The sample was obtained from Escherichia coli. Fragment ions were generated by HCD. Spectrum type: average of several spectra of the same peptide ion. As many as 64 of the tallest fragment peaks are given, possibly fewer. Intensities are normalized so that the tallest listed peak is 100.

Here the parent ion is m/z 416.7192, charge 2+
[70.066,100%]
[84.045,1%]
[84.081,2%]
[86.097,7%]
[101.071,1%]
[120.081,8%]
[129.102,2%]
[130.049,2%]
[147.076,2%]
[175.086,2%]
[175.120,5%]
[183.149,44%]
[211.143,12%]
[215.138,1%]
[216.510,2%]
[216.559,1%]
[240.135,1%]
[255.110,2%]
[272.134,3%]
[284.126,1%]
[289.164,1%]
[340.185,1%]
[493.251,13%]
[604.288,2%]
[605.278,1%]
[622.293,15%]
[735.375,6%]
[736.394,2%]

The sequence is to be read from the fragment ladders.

For the precursor at m/z 416.7192 in charge state 2+, the neutral mass is 831.424 Da.

y series, reading in from the C-terminus, initial value water plus a proton (19.018):
y1 175.120: +156.102 = R
y2 289.164: +114.044 = N
y4 493.251: +204.087 = a gap that may be F + G (this step gives no order)
y5 622.293: +129.042 = E
y6 735.375: +113.082 = L/I
Last y -> MH+ (whole peptide): 97.06 = P

The b series goes from the N-terminus, and its starting value is a proton (1.007):
b2 211.143: +210.136 = a gap that may be L/I + P (this step gives no order)
b3 340.185: +129.042 = E

Result: PLE[204.087]NR, incomplete where a mass is shown. L = Leu or Ile.

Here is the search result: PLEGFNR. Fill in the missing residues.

The gap of 204.087 is GF, calculated 204.090.
Total: 831.424 Da calculated, 831.424 Da from the precursor.

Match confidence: firm
Assigned peaks:
70.066,immonium P
84.045,immonium E-H2O
86.097,immonium L/I
120.081,immonium F
175.120,y_1
183.149,a_2
211.143,b_2
272.134,y_2-NH3
289.164,y_2
340.185,b_3
493.251,y_4
604.288,y_5-H2O
622.293,y_5
735.375,y_6